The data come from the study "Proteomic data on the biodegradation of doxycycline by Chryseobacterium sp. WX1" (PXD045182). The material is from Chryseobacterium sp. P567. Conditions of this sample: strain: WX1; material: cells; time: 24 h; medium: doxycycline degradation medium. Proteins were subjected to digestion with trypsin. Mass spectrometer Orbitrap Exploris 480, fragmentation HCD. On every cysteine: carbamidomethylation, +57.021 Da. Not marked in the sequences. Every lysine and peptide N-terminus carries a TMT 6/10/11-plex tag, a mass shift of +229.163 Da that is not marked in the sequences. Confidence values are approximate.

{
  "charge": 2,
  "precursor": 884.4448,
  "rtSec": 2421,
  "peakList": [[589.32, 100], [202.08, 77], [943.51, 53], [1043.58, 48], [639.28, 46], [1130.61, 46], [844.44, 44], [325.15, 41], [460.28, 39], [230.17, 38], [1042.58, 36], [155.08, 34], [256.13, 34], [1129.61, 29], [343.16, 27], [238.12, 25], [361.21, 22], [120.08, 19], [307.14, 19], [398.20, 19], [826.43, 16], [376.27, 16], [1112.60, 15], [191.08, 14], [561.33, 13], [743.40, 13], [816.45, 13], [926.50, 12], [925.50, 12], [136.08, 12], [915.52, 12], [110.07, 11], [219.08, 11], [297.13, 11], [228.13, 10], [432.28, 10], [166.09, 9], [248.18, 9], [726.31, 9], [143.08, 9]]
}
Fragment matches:
| m/z | ion |
|---|---|
| 166.09 | y1 +F |
| 297.13 | y2 +M |
| 639.28 | y6 |
| 726.31 | y7 +S |
| 361.21 | b1 +M |
| 460.28 | b2 +V |
| 589.32 | b3 +E |
| 743.40 | b5 +PG |
| 844.44 | b6 +T |
| 943.51 | b7 +V |
| 1042.58 | b8 +V |
| 1129.61 | b9 +S |
| 826.43 | b6-H2O |
| 925.50 | b7-H2O |
| 432.28 | a2 |
| 561.33 | a3 |
| 816.45 | a6 |
| 915.52 | a7 |
| 155.08 | internal PG |
| 238.12 | internal PGT-H2O |
| 256.13 | internal PGT |
| 343.16 | internal P[Oxidation]GTA |
| 120.08 | imm F |
| 230.17 | intact tag |
| 926.50 | b7-H2O isotope |
Interpretation: MVEPGTVVSP[Oxidation]GTAMF (uncertain, 60%); alternatively MVEPGTVVSPGTAM[Oxidation]F (uncertain, 40%)